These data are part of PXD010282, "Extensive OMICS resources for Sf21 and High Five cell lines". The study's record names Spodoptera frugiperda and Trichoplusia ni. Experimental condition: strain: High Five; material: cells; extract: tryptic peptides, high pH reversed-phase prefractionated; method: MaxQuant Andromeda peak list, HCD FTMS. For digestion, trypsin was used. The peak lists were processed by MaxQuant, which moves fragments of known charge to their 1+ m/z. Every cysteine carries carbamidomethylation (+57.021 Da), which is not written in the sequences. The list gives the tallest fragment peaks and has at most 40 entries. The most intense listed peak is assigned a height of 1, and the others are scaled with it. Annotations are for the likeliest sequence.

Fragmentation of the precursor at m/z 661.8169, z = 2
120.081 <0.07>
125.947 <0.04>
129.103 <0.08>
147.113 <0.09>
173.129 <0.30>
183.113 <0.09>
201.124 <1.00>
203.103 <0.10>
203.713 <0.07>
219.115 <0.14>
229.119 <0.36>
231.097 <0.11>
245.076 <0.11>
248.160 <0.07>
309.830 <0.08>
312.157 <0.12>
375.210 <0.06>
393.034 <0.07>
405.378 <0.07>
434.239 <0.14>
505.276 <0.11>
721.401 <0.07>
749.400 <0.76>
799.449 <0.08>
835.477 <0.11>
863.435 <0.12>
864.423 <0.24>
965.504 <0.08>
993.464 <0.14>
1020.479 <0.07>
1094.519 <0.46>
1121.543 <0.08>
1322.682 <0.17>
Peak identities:
| m/z | ion |
|---|---|
| 147.113 | y1 +K |
| 248.160 | y2 +T |
| 434.239 | y3 +W |
| 505.276 | y4 +A |
| 749.400 | y6 +PF |
| 864.423 | y7 +D |
| 993.464 | y8 +E |
| 1094.519 | y9 +T |
| 229.119 | b2 +DL |
| 129.103 | y1-H2O |
| 312.157 | b3-H2O |
| 201.124 | a2 |
| 203.103 | internal-TE-CO |
| 219.115 | internal-FA |
| 231.097 | internal-TE |
| 245.076 | internal-ED |
| 120.081 | F immonium |
Candidate: DLTEDPFAWTK
Confidence: high, 99%
Competing matches: -
Modifications: none; Formula: C61H87N13O20; Calculated monoisotopic mass: 1321.6190 Da; Error: +0.2 ppm; Share of listed intensity explained: 72%; Cleavages seen: 8 of 10; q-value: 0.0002; From protein: Apoptosis-inducing factor 3-like isoform X1 (LOC113503050, A0A7E5WIY0); Residues: 593-603; Taxon: Trichoplusia ni; Order taken from the database: D1-L2, P6-F7